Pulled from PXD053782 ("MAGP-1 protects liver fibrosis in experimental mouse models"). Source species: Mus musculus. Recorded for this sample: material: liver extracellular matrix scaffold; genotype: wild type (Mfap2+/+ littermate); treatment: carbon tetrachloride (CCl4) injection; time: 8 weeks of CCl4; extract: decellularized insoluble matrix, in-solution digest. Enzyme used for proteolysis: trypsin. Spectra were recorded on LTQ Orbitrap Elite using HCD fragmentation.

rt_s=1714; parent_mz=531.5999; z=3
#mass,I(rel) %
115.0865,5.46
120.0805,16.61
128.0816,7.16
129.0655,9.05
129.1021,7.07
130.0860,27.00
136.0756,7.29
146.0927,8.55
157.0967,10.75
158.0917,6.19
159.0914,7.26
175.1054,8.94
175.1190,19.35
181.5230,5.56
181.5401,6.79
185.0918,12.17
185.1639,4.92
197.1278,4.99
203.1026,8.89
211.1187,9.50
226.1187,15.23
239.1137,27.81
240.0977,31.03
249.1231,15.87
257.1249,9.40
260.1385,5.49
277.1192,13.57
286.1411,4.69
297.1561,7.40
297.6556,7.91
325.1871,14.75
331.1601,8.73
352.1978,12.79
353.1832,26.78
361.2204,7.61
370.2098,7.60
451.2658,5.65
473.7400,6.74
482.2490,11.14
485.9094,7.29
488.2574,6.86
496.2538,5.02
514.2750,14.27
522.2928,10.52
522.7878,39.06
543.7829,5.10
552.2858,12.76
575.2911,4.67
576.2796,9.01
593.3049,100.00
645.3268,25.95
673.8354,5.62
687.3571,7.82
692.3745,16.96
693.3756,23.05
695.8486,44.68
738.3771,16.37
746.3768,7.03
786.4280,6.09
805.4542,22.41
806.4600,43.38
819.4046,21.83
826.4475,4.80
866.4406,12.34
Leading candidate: TTTWQRPTMESVR - very high
Modifications: none
Elemental formula: C67H109N21O22S
Calculated monoisotopic mass: 1591.7777 Da
Explained intensity: 21%
Protein match: NEDD4-like E3 ubiquitin-protein ligase WWP1 (Wwp1, Q8BZZ3)
Peaks accounted for:
ion	m/z
y1+	175.1190
y3+	361.2204
y7+	819.4046
y8++	488.2574
y9++	552.2858
y10++	645.3268
y11++	695.8486
y12++	746.3768
b2+	203.1026
y1-NH3+	158.0917
b2-H2O+	185.0918
b3-H2O+	286.1411
a2+	175.1054
immonium W	159.0914
Probably co-isolated: QQLVPSYAR (2+, m/z 531.29): b2+ 257.1249, b3+ 370.2098, y4+ 496.2538, y5+ 593.3049, y6+ 692.3745, y7+ 805.4542